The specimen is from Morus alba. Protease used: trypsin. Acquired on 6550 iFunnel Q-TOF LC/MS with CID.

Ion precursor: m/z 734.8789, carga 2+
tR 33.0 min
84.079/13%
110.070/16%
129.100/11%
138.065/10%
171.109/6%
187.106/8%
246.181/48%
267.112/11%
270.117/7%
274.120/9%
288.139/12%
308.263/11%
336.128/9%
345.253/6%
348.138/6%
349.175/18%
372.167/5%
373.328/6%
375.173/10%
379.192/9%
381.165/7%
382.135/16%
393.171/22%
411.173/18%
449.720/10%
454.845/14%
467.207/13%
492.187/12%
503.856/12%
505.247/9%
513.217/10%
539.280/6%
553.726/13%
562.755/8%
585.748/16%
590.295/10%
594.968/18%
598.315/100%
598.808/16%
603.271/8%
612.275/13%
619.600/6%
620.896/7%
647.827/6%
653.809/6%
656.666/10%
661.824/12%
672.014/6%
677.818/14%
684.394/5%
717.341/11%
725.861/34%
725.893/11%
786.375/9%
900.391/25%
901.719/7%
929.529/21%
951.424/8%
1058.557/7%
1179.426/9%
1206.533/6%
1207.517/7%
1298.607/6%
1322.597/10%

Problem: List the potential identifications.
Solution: WSHEFVNHSVVK
Certainty: good

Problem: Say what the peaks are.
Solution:
ion	m/z
y2 +VK	246.181
y3 +V	345.253
y8	929.529
y9 +E	1058.557
y10++ +H	598.315
b2 +WS	274.120
b3 +H	411.173
b7	900.391
b9++ +HS	562.755
b10++ +V	612.275
b11++ +V	661.824
b3-H2O	393.171
b10-NH3	1206.533
b10-H2O++	603.271
precursor-H2O++	725.861
SV internal	187.106
Imm-H	110.070

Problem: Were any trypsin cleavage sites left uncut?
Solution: Count: 0.

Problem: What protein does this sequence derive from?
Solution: glutathione transferase (L484_023665, W9S5P8, Morus notabilis), residues 184 to 195 (other genes whose proteins hold it: 1).

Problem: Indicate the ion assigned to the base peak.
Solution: m/z 598.315: y10++, the last 10 residues (HEFVNHSVVK), charge 2+.